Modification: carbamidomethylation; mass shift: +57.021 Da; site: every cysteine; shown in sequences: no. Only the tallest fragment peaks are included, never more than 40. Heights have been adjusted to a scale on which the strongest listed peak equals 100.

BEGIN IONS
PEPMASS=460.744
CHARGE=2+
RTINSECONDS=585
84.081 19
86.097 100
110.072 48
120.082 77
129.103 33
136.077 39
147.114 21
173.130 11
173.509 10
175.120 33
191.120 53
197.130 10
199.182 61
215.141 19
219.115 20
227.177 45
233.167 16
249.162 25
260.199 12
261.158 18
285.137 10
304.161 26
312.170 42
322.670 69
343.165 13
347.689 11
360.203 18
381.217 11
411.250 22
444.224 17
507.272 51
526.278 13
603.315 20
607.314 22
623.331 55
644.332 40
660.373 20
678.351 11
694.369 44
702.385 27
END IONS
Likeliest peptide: YIHFANR (95%)
Modified residues: none
Elemental formula: C43H61N13O10
Matched intensity: 48%
Cleavages seen: 4 of 6
Measured neutral mass: 919.473 Da
Residues whose order the peaks leave open: Y1-I2, A5-N6
What each peak is:
mz,ion
175.120,y1
360.203,y3
507.272,y4
644.332,y5
322.670,y5^2
249.162,a2
191.120,int FA-28
219.115,int FA
285.137,int HF
86.097,immonium L/I
110.072,immonium H
120.082,immonium F
136.077,immonium Y

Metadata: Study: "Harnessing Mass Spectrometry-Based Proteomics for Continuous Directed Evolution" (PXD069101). This sample is of Saccharomyces cerevisiae origin. Digested with trypsin. Dissociation method: HCD.